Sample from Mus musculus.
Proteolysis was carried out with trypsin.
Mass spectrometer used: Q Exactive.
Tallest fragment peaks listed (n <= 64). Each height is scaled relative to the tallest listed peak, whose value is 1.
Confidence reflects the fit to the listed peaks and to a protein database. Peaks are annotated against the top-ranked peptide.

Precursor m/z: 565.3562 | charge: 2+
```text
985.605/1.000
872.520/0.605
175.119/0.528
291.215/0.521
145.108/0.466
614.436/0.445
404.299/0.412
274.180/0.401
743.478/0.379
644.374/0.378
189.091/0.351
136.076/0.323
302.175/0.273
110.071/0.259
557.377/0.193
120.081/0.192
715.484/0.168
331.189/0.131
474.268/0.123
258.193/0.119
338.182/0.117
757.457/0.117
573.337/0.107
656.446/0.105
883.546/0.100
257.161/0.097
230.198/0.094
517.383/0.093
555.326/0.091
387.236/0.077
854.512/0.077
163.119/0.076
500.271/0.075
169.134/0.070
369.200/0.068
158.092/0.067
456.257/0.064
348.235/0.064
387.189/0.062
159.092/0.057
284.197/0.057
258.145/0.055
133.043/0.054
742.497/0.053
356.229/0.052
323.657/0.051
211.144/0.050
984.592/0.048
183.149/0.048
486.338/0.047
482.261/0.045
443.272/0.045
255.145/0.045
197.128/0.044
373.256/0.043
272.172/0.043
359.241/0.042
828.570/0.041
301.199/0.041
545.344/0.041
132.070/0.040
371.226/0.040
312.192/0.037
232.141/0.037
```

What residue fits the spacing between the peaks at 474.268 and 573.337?
The gap equals 99.069 and corresponds to valine (V), which has a residue mass of 99.068.

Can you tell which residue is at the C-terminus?
R, arginine.

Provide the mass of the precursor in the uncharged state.
Take the m/z, subtract 1.00728, multiply what remains by 2, and you get 1128.698 Da.

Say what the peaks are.
175.12: y1 +R | 373.26: y3 +VV | 486.34: y4 +I | 557.38: y5 +A | 656.45: y6 +V | 743.48: y7 +S | 872.52: y8 +E | 258.19: b1 +(+144.10)-L | 387.24: b2 +E | 474.27: b3 +S | 573.34: b4 +V | 644.37: b5 +A | 757.46: b6 +I | 158.09: y1-NH3 | 257.16: y2-NH3 | 356.23: y3-NH3 | 854.51: y8-H2O | 456.26: b3-H2O | 555.33: b4-H2O | 230.20: a1 | 359.24: a2 | 545.34: a4 | 258.15: internal-SVA | 284.20: internal-VAI | 371.23: internal-SVAI | 387.19: internal-ESVA | 145.11: cleaved tag

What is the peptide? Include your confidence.
(+144.10)-LESVAIVVR (99%)

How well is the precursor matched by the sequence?
By calculation the m/z is 565.3567, which means an error of -0.9 ppm.

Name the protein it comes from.
Ran-binding protein 17 (Ranbp17, Q99NF8), residues 417 to 425.